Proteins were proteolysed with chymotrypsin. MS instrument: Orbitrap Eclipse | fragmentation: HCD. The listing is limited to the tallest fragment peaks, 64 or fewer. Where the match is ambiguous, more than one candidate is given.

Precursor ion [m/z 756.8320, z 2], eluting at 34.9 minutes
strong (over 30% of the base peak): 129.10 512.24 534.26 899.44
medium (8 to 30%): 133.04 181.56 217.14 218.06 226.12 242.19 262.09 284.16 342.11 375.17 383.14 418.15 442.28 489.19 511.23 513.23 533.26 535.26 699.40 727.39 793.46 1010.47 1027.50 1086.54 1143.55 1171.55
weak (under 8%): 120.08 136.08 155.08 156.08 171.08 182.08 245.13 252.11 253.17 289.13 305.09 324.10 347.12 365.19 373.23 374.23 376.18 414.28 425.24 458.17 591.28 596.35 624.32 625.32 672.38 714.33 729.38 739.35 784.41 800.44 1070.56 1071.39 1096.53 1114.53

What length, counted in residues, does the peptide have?
14 residues.

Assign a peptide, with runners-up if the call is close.
LRTAPGMGDQSGC(+57.02)Y
Assignment confidence: near certain, 99%
Also possible: none close

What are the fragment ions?
133.04	imm C(cam)
136.08	imm Y
182.08	y1
226.12	int. APG
253.17	b2-NH3
305.09	int. SGC(+57.02)
324.10	y2-H2O
342.11	y2
414.28	a4
442.28	b4
458.17	int. PGMGD
596.35	b6
699.40	a7
727.39	b7
784.41	b8
899.44	b9
1010.47	b10-NH3
1027.50	b10
1071.39	y10
1086.54	a11
1096.53	b11-H2O
1114.53	b11
1171.55	b12

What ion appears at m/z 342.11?
For m/z 342.11, the assignment is y2: the last 2 residues (CY), charge 1+.